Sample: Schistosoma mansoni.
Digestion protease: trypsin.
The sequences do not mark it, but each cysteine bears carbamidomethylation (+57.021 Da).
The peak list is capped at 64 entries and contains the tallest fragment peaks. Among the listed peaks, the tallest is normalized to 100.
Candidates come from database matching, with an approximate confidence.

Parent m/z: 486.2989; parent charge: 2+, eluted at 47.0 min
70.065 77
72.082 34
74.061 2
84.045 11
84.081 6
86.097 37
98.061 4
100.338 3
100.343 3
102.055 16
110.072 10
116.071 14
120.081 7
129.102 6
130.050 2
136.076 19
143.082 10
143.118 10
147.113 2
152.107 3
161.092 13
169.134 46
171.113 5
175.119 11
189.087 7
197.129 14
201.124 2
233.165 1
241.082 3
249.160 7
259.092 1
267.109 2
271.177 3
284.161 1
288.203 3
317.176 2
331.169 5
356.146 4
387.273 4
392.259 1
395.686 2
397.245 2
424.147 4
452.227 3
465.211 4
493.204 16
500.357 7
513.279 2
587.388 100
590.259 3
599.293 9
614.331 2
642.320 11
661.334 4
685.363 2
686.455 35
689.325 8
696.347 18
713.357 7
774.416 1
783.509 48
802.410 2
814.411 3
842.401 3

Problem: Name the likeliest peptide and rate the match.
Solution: STPVSLVLR - near certain, 99%

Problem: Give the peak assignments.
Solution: 70.065: imm. P; 72.082: imm. V; 74.061: imm. T; 86.097: imm. L/I; 161.092: a2; 169.134: internal PV-CO; 175.119: y1; 189.087: b2; 197.129: internal PV; 201.124: internal SL; 271.177: y2-NH3; 284.161: internal PVS; 288.203: y2; 387.273: y3; 392.259: y7 2+; 397.245: internal PVSL; 500.357: y4; 587.388: y5; 686.455: y6; 783.509: y7

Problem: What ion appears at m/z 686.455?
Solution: The ion y6 gives the peak at m/z 686.455; it corresponds to the last 6 residues (VSLVLR), charge 1+.